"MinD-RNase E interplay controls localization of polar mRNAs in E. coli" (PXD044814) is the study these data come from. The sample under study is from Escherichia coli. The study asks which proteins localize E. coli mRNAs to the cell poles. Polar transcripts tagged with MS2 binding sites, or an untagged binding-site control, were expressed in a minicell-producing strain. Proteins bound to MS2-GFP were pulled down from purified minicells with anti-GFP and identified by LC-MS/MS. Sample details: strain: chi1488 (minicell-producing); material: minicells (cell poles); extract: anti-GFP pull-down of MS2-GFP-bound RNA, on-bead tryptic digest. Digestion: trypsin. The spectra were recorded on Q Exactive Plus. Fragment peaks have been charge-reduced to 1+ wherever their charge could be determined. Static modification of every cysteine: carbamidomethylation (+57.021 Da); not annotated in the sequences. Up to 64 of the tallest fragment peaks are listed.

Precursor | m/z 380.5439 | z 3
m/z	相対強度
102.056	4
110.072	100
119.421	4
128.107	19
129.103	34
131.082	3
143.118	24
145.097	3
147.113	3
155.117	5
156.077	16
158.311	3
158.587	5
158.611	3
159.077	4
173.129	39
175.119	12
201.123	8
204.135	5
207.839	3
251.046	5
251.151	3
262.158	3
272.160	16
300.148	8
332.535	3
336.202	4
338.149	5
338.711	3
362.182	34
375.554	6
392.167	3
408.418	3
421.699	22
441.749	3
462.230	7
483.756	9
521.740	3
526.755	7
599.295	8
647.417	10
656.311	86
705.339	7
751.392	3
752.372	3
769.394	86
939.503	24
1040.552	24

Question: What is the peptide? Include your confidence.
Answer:
- VTGLIGHNGSGK	near certain, 99%

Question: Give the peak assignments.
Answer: imm. H = 110.07 | y1-H2O = 129.10 | int TG-CO = 131.08 | y1 = 147.11 | int TG = 159.08 | a2 = 173.13 | b2 = 201.12 | y2 = 204.14 | int TGL = 272.16 | y6^2+ = 300.15 | y9^2+ = 441.75 | y5 = 462.23 | y6 = 599.30 | y7 = 656.31 | y8-H2O = 751.39 | y8-NH3 = 752.37 | y8 = 769.39 | y10 = 939.50 | y11 = 1040.55